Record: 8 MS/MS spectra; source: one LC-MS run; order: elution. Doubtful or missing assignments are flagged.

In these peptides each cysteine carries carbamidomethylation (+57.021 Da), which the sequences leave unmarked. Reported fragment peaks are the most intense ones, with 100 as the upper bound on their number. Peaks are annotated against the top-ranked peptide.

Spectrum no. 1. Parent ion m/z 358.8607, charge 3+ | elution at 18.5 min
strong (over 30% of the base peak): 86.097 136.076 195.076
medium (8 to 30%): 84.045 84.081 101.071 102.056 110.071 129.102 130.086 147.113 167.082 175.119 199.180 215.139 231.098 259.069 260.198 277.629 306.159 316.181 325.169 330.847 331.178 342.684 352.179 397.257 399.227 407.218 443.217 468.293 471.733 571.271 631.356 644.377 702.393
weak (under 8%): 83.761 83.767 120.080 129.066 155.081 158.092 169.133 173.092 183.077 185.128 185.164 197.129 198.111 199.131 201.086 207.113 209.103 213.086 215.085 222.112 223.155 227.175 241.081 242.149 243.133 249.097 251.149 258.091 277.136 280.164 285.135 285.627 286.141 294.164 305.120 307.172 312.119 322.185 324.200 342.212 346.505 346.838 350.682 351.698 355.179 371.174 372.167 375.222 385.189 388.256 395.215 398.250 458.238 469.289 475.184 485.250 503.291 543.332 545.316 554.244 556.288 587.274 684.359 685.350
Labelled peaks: 86.097 imm. L/I | 136.076 imm. Y | 215.139 a2 | 443.217 b4 | 84.045 imm. E-H2O | 468.293 y4 | 407.218 y7-H2O²⁺ | 110.071 imm. H | 147.113 y1 | 631.356 y5 | 129.102 y1-H2O | 397.257 y3 | 130.086 y1-NH3 | 702.393 y6 | 84.081 imm. K-NH3 | 102.056 imm. E | 260.198 y2 | 471.733 y8-H2O²⁺ | 316.181 y5²⁺ | 372.167 internal-YAH | 243.133 b2 | 351.698 y6²⁺ | 322.185 internal-AHI | 209.103 internal-AH | 173.092 internal-EA-CO | 251.149 internal-HI | 201.086 internal-EA | 223.155 internal-HI-CO | 183.077 internal-EA-H2O | 485.250 internal-YAHI | 199.131 y3²⁺
Best candidate: LEEAYAHIK as its M+1 isotope - 0.99

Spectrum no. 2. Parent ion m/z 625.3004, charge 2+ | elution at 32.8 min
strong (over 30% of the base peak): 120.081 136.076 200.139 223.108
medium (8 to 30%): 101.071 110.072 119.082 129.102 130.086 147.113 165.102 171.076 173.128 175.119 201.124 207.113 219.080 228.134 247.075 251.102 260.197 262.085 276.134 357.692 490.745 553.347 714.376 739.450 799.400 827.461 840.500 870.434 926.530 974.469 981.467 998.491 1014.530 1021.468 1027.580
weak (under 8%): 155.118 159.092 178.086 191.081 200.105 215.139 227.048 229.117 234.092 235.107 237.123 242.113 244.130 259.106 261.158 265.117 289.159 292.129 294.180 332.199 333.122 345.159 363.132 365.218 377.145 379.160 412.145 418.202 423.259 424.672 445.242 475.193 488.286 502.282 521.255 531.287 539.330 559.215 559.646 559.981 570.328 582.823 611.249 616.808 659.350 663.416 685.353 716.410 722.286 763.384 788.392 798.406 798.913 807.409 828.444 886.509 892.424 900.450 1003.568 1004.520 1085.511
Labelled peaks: 223.108 a2 | 136.076 imm. Y | 120.081 imm. F | 101.071 imm. Q | 147.113 y1 | 870.434 y7 | 251.102 b2 | 490.745 y8-H2O²⁺ | 129.102 y1-H2O | 981.467 y8-NH3 | 998.491 y8 | 260.197 y2 | 799.400 y6 | 130.086 y1-NH3 | 423.259 y3 | 570.328 y4 | 379.160 b3 | 377.145 internal-NDF | 685.353 y5
Best candidate: SYQANDFYIK as its M+1 isotope - 0.99

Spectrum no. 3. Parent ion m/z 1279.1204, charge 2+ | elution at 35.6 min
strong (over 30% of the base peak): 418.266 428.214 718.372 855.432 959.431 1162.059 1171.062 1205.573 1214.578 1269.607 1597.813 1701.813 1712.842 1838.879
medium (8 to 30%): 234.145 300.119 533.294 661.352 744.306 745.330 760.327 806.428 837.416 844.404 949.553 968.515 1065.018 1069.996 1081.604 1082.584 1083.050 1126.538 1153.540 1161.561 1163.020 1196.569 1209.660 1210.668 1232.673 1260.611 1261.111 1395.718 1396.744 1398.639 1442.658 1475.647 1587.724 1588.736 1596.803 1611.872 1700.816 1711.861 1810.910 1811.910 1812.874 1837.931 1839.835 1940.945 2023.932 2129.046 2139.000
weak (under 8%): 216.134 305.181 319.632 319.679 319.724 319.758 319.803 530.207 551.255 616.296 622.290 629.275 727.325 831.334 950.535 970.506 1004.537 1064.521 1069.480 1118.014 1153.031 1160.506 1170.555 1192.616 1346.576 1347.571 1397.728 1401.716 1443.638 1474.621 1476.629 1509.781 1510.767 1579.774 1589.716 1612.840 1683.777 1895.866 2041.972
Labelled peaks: 1171.062 y21²⁺ | 1269.607 precursor-H2O²⁺ | 855.432 y8 | 1214.578 y22²⁺ | 718.372 y7 | 1597.813 y14 | 1162.059 b21²⁺ | 959.431 b9 | 418.266 y4 | 1701.813 b15 | 1838.879 b16 | 1205.573 b22²⁺ | 1712.842 y15 | 428.214 b4 | 1065.018 y19²⁺ | 968.515 y9 | 1126.538 b20²⁺ | 1069.996 b19²⁺ | 2129.046 y19 | 844.404 b8 | 1811.910 y16 | 1081.604 y10 | 2139.000 b19 | 533.294 y5 | 1588.736 b14 | 745.330 b7 | 1196.569 b22-H2O²⁺ | 1475.647 b13 | 1210.668 y11 13C | 1153.540 b21-NH3²⁺ | 1940.945 y17 | 1209.660 y11 | 300.119 internal-SPD | 1395.718 y12 | 837.416 y8-H2O | 661.352 y6 | 2023.932 b18 | 234.145 y2 | 1510.767 y13 | 305.181 y3 | 1347.571 b12 | 530.207 internal-PDSTE | 2041.972 y18 | 629.275 internal-PDSTEV | 727.325 b7-H2O | 1683.777 b15-H2O | 216.134 b2 | 1192.616 y11-NH3 | 616.296 b6 | 1153.031 b21-H2O²⁺ | 1579.774 y14-H2O | 1118.014 b20-NH3²⁺ | 1895.866 b17
Best candidate: KSPDSTEVDSN[Deamidated]WQLIHGQDLASK as its M+1 isotope - 0.55; or KSPDSTEVDSNWQ[Deamidated]LIHGQDLASK as its M+1 isotope - 0.35

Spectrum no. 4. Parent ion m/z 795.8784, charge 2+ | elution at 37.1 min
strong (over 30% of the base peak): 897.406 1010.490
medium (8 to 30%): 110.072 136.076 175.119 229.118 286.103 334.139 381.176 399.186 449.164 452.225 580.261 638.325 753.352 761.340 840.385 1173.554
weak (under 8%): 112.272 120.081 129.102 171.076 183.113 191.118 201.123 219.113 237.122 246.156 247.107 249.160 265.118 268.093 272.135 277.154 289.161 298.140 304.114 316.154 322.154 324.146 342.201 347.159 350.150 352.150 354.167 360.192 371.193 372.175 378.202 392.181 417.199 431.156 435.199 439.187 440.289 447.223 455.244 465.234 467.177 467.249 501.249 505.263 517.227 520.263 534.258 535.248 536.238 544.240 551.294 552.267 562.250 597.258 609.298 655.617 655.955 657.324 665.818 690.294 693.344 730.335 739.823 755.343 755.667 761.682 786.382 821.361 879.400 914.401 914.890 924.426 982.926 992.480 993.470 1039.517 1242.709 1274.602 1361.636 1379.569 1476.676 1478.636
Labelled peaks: 897.406 y8 | 1010.490 y9 | 1173.554 y10 | 638.325 y5 | 229.118 b2 | 136.076 imm. Y | 840.385 y7 | 399.186 b4-H2O | 334.139 internal-STY-H2O | 452.225 y3 | 753.352 y6 | 286.103 internal-DST-H2O | 175.119 y1 | 580.261 b5 | 201.123 a2 | 562.250 b5-H2O | 552.267 a5 | 249.160 internal-YL-CO | 277.154 internal-YL | 352.150 internal-STY | 298.140 b3-H2O | 265.118 internal-TY | 467.177 internal-DSTY | 237.122 internal-TY-CO | 1361.636 y12 | 289.161 y2 | 1274.602 y11 | 879.400 y8-H2O | 417.199 b4 | 304.114 internal-DST | 551.294 y4 | 993.470 y9-NH3 | 465.234 internal-STYL | 992.480 y9-H2O | 378.202 internal-TYL | 435.199 y3-NH3 | 360.192 internal-TYL-H2O | 247.107 internal-TY-H2O | 272.135 y2-NH3 | 693.344 b6
Best candidate: LDSTYLGSDSVYNR as its M+1 isotope - 0.99

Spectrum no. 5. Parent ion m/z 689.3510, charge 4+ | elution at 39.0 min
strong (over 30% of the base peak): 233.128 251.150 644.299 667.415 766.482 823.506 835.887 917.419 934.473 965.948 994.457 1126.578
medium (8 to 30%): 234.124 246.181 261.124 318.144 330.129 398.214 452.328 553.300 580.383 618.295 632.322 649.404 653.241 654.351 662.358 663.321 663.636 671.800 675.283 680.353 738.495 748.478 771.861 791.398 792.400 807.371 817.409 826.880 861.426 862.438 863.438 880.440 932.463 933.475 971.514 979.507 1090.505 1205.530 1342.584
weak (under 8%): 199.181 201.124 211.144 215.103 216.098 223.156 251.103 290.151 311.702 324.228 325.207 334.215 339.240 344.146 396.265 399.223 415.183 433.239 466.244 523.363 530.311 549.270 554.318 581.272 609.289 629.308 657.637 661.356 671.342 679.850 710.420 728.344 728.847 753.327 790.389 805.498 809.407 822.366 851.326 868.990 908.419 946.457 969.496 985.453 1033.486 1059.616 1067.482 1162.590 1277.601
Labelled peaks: 835.887 y16²⁺ | 667.415 b7 | 823.506 b9 | 917.419 y17²⁺ | 644.299 y18³⁺ | 251.150 internal-LH | 965.948 y18²⁺ | 766.482 b8 | 994.457 y19²⁺ | 233.128 internal-PY-CO | 649.404 b7-H2O | 671.800 y12²⁺ | 1205.530 y11 | 1342.584 y12 | 654.351 y6 | 807.371 y15²⁺ | 1090.505 y10 | 553.300 y5 | 771.861 y14²⁺ | 817.409 y7 | 318.144 internal-GPY | 748.478 b8-H2O | 580.383 b6 | 246.181 y2 | 826.880 y16-H2O²⁺ | 452.328 b4 | 261.124 internal-PY | 805.498 b9-H2O | 324.228 internal-PLI | 223.156 internal-LH-CO | 523.363 b5 | 251.103 internal-SY | 211.144 internal-PL | 908.419 y17-H2O²⁺ | 985.453 y19-H2O²⁺ | 325.207 b7-H2O²⁺ | 201.124 internal-SL | 339.240 b3 | 728.847 y13²⁺ 13C | 728.344 y13²⁺ | 216.098 internal-AGS | 1033.486 y9 | 334.215 b7²⁺ | 946.457 y8
Best candidate: KPLIAGSVGPYGASLHDGSEYTGSYVK as its M+1 isotope - 0.99

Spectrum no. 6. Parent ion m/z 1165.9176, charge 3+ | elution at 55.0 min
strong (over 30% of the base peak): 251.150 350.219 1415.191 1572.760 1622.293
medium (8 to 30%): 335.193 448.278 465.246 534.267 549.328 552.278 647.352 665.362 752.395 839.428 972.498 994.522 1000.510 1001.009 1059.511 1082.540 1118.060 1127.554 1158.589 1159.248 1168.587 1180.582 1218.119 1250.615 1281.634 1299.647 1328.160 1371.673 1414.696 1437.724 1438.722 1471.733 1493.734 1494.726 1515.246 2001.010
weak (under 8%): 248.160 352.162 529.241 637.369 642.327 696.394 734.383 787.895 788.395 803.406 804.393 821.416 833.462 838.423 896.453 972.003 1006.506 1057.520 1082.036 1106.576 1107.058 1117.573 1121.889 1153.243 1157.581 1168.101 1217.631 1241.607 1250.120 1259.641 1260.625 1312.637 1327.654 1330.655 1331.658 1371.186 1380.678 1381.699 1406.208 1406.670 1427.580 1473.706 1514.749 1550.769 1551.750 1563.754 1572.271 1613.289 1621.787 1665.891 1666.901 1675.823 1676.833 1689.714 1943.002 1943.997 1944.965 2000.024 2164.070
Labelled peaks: 251.150 b2 | 1415.191 y28²⁺ 13C | 350.219 b3 | 1622.293 y32²⁺ 13C | 1572.760 y31²⁺ 13C | 994.522 y9 | 335.193 y3 | 647.352 b6-H2O | 665.362 b6 | 1001.009 y20²⁺ 13C | 1515.246 y30²⁺ 13C | 465.246 b4 | 1328.160 y26²⁺ 13C | 552.278 b5 | 1438.722 y14 13C | 1437.724 y14 | 972.498 y19²⁺ 13C | 1159.248 precursor-NH3³⁺ | 1082.540 y21²⁺ 13C | 1281.634 y12 | 1000.510 y20²⁺ | 534.267 b5-H2O | 1250.615 b25²⁺ 13C | 1414.696 y28²⁺ | 1158.589 b11 | 1059.511 b10 | 752.395 b7 | 1494.726 b14 13C | 549.328 y5 | 839.428 b8 | 448.278 y4 | 1180.582 y11 | 1493.734 b14 | 1676.833 y16 13C | 821.416 b8-H2O | 788.395 y15²⁺ 13C | 1168.101 y23²⁺ | 1514.749 y30²⁺ | 972.003 y19²⁺ | 1613.289 y32-NH3²⁺ | 1572.271 y31²⁺ | 637.369 a6 | 2000.024 y20 | 248.160 y2 | 1563.754 y31-NH3²⁺ | 734.383 b7-H2O | 1943.997 y19 13C | 1082.036 y21²⁺ | 896.453 b9 | 1331.658 b13 13C | 1327.654 y26²⁺ | 1550.769 b15 | 787.895 y15²⁺ | 1330.655 b13 | 1675.823 y16 | 1621.787 y32²⁺ | 352.162 internal-HVD | 1241.607 b12-H2O | 1380.678 y13 | 1217.631 y24²⁺ | 1117.573 y22²⁺ | 1371.186 y27²⁺ | 1259.641 b12 | 1943.002 y19 | 1312.637 b13-H2O | 696.394 y6 | 1250.120 b25²⁺ | 838.423 y16²⁺ | 1106.576 b22²⁺
Best candidate: IHVDSISSGYVTAYGPGLTHGVTGEPSNFTISTK as its M+3 isotope - 0.99

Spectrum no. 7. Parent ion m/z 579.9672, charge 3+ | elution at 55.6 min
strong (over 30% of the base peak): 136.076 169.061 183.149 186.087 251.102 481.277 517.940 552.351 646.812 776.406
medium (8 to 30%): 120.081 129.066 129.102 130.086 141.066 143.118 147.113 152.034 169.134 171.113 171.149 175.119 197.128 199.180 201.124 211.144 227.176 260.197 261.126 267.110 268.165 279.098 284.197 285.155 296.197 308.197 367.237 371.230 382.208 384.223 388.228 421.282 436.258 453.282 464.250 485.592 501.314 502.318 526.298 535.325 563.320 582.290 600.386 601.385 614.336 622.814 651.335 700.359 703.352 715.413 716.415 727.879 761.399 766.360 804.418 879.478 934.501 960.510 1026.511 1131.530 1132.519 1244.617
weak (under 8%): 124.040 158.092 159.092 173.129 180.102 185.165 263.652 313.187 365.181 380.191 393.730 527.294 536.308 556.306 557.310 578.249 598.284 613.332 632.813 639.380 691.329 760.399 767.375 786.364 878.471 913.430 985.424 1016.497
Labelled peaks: 776.406 y13²⁺ | 186.087 b2 | 169.061 b2-NH3 | 517.940 y13³⁺ | 120.081 imm. F | 727.879 y12²⁺ | 526.298 y4 | 129.102 y1-H2O | 1244.617 y10 | 260.197 y2 | 147.113 y1 | 1131.530 y9 | 421.282 internal-PPII | 308.197 internal-PPI | 622.814 y10²⁺ | 485.592 y12³⁺ | 436.258 internal-QPPI | 130.086 y1-NH3 | 371.230 y3-H2O | 651.335 internal-PPIIDD | 536.308 internal-PPIID | 639.380 y5 | 158.092 a2 | 380.191 b4 | 263.652 y4²⁺ | 1016.497 y8 | 393.730 y6²⁺
Best candidate: GQPPIIDDDFLHEIK as its M+1 isotope - 0.99

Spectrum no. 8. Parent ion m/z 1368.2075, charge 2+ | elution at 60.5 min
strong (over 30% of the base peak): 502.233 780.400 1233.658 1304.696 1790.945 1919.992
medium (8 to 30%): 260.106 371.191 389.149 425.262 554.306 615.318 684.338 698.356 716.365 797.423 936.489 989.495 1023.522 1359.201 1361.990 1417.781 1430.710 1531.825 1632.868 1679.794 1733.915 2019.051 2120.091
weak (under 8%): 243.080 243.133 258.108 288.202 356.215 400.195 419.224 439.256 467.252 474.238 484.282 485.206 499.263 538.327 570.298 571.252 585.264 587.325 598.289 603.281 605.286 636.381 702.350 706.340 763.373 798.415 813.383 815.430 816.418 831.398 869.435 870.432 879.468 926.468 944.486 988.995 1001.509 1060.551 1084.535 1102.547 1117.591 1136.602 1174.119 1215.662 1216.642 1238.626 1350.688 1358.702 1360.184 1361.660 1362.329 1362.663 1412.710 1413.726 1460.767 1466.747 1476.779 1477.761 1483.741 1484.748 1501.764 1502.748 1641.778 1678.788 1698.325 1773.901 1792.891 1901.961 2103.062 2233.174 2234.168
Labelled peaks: 1233.658 y11 | 780.400 y6 | 1304.696 y12 | 502.233 b4 | 1919.992 y18 | 1790.945 y17 | 389.149 b3 | 1023.522 y9 | 2120.091 y20 | 260.106 b2 | 1632.868 y15 | 1531.825 y14 | 936.489 y8 | 797.423 b7-H2O | 1417.781 y13 | 615.318 b5 | 425.262 y3 | 1359.201 precursor-NH3²⁺ | 2019.051 y19 | 554.306 y4 | 698.356 b6-H2O | 1733.915 y16 | 716.365 b6 | 1430.710 b13 | 371.191 internal-QEL | 798.415 b7-NH3 | 815.430 b7 | 587.325 a5 | 474.238 a4 | 288.202 y2 | 1484.748 b14-H2O 13C | 944.486 b8 | 879.468 y7 | 1483.741 b14-H2O | 2234.168 y21 13C | 926.468 b8-H2O | 1901.961 y18-H2O | 1216.642 y11-NH3 | 258.108 internal-QE | 485.206 b4-NH3 | 1358.702 precursor-H2O²⁺ | 1060.551 y20²⁺ | 243.133 internal-EL | 1501.764 b14 | 2103.062 y20-NH3 | 1773.901 y17-NH3 | 1136.602 y10 | 2233.174 y21 | 598.289 b5-NH3 | 1412.710 b13-H2O | 243.080 b2-NH3 | 1215.662 y11-H2O | 1102.547 b10 | 763.373 y6-NH3 | 1084.535 b10-H2O
Best candidate: MQELITVEGTTNLAPISGVPEEHIR as its M+1 isotope - 0.99

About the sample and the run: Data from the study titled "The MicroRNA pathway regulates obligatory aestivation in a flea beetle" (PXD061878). Sample: Psylliodes chrysocephalus. Conditions of this sample: material: whole body, adult females (pool of 4). The peptides come from proteins digested with trypsin. How were the spectra acquired? On Q Exactive, using HCD.